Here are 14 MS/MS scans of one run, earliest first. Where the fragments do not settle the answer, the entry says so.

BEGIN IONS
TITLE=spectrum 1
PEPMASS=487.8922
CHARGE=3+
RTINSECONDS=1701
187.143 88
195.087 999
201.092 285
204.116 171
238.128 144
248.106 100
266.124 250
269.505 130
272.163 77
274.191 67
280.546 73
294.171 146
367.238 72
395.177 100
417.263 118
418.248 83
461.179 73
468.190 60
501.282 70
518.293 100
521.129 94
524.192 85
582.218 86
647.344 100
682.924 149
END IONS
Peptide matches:
1) GHAEEYGAETLER (confidence 0.75)
Interpreted peaks: 195.087 [b2], 266.124 [b3], 238.128 [a3], 647.344 [y5], 518.293 [y4]

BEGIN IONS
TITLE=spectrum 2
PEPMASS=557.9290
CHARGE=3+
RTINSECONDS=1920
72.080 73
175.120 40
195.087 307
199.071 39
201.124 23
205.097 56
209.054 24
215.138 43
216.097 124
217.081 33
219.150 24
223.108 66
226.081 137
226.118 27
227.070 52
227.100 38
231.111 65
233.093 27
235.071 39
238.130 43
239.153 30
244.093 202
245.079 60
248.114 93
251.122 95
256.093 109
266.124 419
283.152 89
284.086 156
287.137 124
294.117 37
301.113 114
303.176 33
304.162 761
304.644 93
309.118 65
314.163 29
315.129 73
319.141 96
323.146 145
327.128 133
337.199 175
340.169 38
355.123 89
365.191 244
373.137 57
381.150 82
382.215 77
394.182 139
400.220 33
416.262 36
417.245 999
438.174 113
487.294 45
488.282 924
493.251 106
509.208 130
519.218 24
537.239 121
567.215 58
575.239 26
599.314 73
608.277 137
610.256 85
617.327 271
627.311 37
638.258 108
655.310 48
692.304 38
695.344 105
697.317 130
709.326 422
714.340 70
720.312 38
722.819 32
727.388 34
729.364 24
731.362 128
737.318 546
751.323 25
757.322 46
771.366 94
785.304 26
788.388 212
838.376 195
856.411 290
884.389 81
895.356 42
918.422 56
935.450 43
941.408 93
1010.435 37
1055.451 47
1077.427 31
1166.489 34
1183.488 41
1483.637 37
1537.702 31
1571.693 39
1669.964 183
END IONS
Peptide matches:
1) VAGHQDEFGNEALQ(deam)R (confidence 0.98)
Interpreted peaks: 417.245 [y3], 488.282 [y4], 304.162 [y2], 737.318 [b7], 709.326 [a7], 266.124 [int HQ], 195.087 [int GH], 617.327 [y5], 365.191 [b4], 788.388 [y7], 244.093 [int QD], 337.199 [a4], 323.146 [int GHQ], 394.182 [int AGHQ], 608.277 [b6], 731.362 [y6], 287.137 [y2-NH3], 216.097 [int QD-CO], 301.113 [int GNE], 438.174 [int GHQD], 493.251 [b5], 319.141 [int FGN], 771.366 [y7-NH3], 304.644 [b6(2+)], 941.408 [b9], 355.123 [int QDE-H2O], 381.150 [int HQD], 884.389 [b8], 315.129 [int NEA], 72.080 [Imm-V], 599.314 [y5-H2O], 714.340 [y6-NH3], 245.079 [int DE], 373.137 [int QDE], 918.422 [y8-NH3], 205.097 [int FG], 1055.451 [b10], 935.450 [y8], 238.130 [int HQ-CO], 175.120 [y1], 1483.637 [y13-H2O], 1166.489 [b11-H2O], 400.220 [y3-NH3], 217.081 [int DE-CO], 722.819 [y12(2+)], 519.218 [b10-H2O(2+)]

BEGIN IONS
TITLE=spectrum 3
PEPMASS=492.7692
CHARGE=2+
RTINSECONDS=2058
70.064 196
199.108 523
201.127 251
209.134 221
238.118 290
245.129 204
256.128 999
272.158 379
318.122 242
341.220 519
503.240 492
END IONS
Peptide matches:
1) PTGLLPAC(cam)R (confidence 0.65)
Interpreted peaks: 256.128 [b3], 199.108 [b2], 503.240 [y4], 272.158 [int TGL], 238.118 [b3-H2O], 318.122 [y2-NH3], 70.064 [Imm-P]

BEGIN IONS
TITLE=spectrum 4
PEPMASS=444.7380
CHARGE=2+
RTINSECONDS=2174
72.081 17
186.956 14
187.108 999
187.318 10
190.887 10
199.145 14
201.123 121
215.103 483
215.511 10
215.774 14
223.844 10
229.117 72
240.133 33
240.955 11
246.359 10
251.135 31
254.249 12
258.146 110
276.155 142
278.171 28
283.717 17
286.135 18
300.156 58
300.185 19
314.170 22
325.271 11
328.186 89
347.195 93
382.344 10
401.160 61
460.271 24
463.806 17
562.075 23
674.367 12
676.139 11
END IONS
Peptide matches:
1) DVVDLAQ(deam)K (confidence 0.65)
Interpreted peaks: 187.108 [a2], 215.103 [b2], 276.155 [y2], 201.123 [int DL-CO], 258.146 [y2-H2O], 347.195 [y3], 328.186 [int VDL], 229.117 [int DL], 300.156 [int DLA], 460.271 [y4], 314.170 [b3], 72.081 [Imm-V], 199.145 [int VV], 674.367 [y6]

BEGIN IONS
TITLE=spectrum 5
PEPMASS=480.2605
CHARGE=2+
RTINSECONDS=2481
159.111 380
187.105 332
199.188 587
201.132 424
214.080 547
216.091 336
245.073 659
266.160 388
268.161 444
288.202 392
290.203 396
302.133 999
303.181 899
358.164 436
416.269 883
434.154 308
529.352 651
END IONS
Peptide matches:
1) SVDELLGAR (confidence 0.99)
Interpreted peaks: 302.133 [b3], 303.181 [y3], 416.269 [y4], 529.352 [y5], 358.164 [int DEL], 159.111 [a2], 187.105 [b2]

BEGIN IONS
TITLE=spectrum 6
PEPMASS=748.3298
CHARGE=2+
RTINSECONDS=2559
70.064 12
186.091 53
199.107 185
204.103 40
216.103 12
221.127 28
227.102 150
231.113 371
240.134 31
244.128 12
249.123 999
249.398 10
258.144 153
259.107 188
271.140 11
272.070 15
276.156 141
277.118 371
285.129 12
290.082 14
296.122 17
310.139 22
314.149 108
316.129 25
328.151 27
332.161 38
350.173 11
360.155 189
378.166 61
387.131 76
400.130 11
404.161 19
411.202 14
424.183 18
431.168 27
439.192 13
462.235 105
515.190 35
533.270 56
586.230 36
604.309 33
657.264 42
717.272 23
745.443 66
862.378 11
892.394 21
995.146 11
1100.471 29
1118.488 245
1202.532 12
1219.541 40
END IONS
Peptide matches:
1) EFTPEC(cam)QAAWQ(deam)K (confidence 0.90)
Interpreted peaks: 249.123 [a2], 277.118 [b2], 1118.488 [y9], 360.155 [b3-H2O], 259.107 [b2-H2O], 199.107 [int TP], 258.144 [y2-H2O], 227.102 [int PE], 276.156 [y2], 462.235 [y3], 387.131 [int PEC(cam)], 378.166 [b3], 533.270 [y4], 657.264 [int PEC(cam)QAA], 1219.541 [y10], 586.230 [int PEC(cam)QA], 515.190 [int PEC(cam)Q], 604.309 [y5], 431.168 [int C(cam)QAA], 328.151 [int TPE], 316.129 [int WQ(deam)], 310.139 [int TPE-H2O], 892.394 [y7], 272.070 [int EC(cam)-H2O], 290.082 [int EC(cam)], 70.064 [Imm-P], 271.140 [int QAA], 350.173 [a3]

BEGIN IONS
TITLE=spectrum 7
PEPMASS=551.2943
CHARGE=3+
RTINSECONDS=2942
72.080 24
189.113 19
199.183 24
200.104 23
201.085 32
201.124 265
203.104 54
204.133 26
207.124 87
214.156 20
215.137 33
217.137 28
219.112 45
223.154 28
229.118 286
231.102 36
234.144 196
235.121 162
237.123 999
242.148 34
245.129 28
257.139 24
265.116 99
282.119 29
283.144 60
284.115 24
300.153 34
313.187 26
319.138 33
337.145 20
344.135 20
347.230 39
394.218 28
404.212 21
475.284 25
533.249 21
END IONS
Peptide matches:
1) VEAVNHIDDIAGALSK (confidence 0.65)
Interpreted peaks: 229.118 [b2], 201.124 [a2], 234.144 [y2], 347.230 [y3], 300.153 [b3], 242.148 [int IAG], 313.187 [int IAGA], 475.284 [y5], 72.080 [Imm-V], 200.104 [int AGA]

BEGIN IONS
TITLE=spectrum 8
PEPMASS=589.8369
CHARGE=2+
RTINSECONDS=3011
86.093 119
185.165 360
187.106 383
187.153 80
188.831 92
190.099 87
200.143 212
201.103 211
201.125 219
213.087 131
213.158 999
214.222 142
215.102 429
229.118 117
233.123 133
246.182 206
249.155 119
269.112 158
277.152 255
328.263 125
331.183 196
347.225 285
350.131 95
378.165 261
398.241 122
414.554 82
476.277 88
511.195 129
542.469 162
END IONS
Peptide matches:
1) LVDVYLETVK (confidence 0.60)
Interpreted peaks: 213.158 [b2], 185.165 [a2], 347.225 [y3], 378.165 [int DVY], 246.182 [y2], 476.277 [y4]

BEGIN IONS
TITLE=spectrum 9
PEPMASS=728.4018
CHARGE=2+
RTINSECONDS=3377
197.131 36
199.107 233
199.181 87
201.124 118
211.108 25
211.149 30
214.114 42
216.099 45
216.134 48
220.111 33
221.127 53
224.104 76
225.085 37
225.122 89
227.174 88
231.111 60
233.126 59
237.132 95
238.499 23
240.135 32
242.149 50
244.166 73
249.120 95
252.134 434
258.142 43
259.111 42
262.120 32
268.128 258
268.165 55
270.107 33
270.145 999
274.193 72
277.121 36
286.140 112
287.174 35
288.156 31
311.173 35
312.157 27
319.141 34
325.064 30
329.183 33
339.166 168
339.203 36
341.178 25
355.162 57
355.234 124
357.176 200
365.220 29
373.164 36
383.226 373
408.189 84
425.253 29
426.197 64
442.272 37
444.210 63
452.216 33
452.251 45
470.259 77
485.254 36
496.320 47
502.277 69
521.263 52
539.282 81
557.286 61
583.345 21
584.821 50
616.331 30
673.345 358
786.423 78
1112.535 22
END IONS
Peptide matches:
1) LSSPTAILGNPMVR (confidence 0.99)
Interpreted peaks: 270.145 [b3-H2O], 383.226 [int PTAI], 673.345 [y6], 268.128 [int SPT-H2O], 357.176 [int SPTA], 355.234 [int AILG], 201.124 [b2], 286.140 [int SPT], 539.282 [b6-H2O], 786.423 [y7], 274.193 [y2], 502.277 [y4], 557.286 [b6], 584.821 [y11(2+)], 485.254 [y4-NH3], 288.156 [b3], 616.331 [y5]

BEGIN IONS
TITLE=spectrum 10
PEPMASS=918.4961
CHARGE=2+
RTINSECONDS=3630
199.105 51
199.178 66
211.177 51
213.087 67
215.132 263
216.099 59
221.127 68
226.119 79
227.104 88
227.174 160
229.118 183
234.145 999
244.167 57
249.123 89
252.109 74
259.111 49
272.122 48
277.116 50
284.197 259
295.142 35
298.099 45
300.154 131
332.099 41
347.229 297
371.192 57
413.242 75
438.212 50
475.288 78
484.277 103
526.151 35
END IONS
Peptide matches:
1) ALVEAVNHIDDIAGALSK (confidence 0.85)
Interpreted peaks: 234.145 [y2], 347.229 [y3], 284.197 [b3], 229.118 [int VE], 300.154 [int VEA], 484.277 [b5], 475.288 [y5], 413.242 [b4], 252.109 [int NH]

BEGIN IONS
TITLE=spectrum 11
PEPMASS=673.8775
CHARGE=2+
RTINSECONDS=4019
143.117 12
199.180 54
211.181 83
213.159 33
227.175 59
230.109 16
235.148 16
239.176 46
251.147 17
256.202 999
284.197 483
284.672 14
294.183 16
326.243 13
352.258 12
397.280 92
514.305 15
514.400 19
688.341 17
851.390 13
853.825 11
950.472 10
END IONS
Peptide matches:
1) LALVVYPWTQ(deam)R (confidence 0.30)
2) LALVVYPWTQR(cit) (confidence 0.25)
Interpreted peaks under the best match: 397.280 [b4], 688.341 [y5], 851.390 [y6], 950.472 [y7]

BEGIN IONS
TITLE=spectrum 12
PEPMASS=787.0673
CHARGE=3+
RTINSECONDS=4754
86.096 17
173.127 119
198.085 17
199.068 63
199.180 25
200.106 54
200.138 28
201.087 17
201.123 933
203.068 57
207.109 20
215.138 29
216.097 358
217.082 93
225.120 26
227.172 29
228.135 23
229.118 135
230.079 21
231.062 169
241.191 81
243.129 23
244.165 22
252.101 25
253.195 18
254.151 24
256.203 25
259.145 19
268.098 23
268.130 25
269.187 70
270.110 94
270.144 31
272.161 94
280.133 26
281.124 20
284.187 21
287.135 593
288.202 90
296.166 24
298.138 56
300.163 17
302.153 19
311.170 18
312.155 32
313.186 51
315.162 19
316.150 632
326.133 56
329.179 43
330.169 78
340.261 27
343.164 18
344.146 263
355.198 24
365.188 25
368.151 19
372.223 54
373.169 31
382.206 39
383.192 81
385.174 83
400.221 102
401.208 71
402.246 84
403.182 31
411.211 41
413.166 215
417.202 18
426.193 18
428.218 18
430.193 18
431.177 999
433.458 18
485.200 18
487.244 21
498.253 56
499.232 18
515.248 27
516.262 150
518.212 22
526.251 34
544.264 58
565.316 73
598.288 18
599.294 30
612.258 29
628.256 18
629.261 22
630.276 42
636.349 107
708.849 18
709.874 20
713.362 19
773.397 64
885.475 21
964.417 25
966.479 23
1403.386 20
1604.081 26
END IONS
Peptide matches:
1) SLDN(deam)ISQALSELSNLHAYNLR (confidence 0.75)
Interpreted peaks: 431.177 [b4], 201.123 [b2], 316.150 [b3], 287.135 [int SQA], 216.097 [int SQ], 344.146 [int LDN(deam)], 413.166 [b4-H2O], 231.062 [int DN(deam)], 229.118 [int LD], 173.127 [a2], 636.349 [y5], 400.221 [int ISQA], 272.161 [int ALS], 217.082 [int SE], 288.202 [y2], 402.246 [y3], 565.316 [y4], 773.397 [y6], 544.264 [b5], 203.068 [int DN(deam)-CO], 298.138 [b3-H2O], 313.186 [int QAL], 329.179 [int ISQ], 526.251 [b5-H2O], 403.182 [a4], 200.138 [int NL-CO], 254.151 [int ALS-H2O], 228.135 [int NL], 311.170 [int ISQ-H2O], 86.096 [Imm-L/I], 198.085 [int SQ-H2O]

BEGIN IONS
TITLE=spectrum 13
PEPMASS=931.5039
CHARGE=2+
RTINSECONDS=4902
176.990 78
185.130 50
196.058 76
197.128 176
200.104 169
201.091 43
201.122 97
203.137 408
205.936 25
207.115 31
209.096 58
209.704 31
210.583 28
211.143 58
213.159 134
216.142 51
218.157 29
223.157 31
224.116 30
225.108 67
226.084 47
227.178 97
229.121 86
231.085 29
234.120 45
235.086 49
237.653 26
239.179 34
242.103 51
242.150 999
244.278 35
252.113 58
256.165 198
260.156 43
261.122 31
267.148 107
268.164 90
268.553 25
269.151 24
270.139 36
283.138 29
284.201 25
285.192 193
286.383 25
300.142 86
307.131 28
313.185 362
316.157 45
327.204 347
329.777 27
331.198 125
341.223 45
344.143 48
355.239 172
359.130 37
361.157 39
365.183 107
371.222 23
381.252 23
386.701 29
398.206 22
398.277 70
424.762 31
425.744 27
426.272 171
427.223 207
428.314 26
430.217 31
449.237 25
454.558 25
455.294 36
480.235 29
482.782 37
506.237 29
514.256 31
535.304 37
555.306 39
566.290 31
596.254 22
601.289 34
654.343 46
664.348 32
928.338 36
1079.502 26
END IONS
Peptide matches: no reliable match

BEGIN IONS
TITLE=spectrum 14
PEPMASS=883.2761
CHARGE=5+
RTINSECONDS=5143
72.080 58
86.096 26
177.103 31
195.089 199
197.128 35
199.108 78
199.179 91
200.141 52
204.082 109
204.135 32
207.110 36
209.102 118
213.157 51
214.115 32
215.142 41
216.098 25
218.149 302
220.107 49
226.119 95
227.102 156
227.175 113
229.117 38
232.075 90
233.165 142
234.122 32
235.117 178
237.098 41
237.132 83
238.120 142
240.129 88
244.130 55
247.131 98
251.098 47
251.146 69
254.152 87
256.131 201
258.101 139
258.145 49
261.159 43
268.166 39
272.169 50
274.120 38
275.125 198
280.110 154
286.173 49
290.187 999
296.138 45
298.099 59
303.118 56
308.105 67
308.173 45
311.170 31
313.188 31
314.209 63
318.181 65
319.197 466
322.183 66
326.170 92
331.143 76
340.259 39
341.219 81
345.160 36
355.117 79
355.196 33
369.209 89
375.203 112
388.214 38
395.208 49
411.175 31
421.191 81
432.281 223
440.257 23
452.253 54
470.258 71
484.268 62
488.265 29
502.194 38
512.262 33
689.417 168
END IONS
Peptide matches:
1) (cam)-FLGHC(cam)FLVVVAIHHPSALTPEVHASLDKFLC(cam)AVGTVLTAK (confidence 0.30)
Interpreted peaks: 290.187 [a2], 319.197 [y3], 218.149 [y2], 432.281 [y4], 256.131 [int PSA], 689.417 [y7], 238.120 [int PSA-H2O], 375.203 [b3], 326.170 [int PEV], 421.191 [int C(cam)FL], 355.117 [int GHC(cam)], 331.143 [int C(cam)AV], 470.258 [int PSALT], 318.181 [b2], 314.209 [int TVL], 484.268 [a4], 72.080 [Imm-V], 200.141 [y2-H2O], 258.145 [int VGT], 286.173 [int ALT], 308.173 [int LGH], 268.166 [int ALT-H2O], 345.160 [int LC(cam)A], 512.262 [b4], 177.103 [a1], 86.096 [Imm-L/I]

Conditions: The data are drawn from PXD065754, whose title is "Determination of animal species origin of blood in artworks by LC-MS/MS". Sample details: extract: tryptic peptide digest. The digest was prepared with trypsin. Acquisition instrument: timsTOF HT.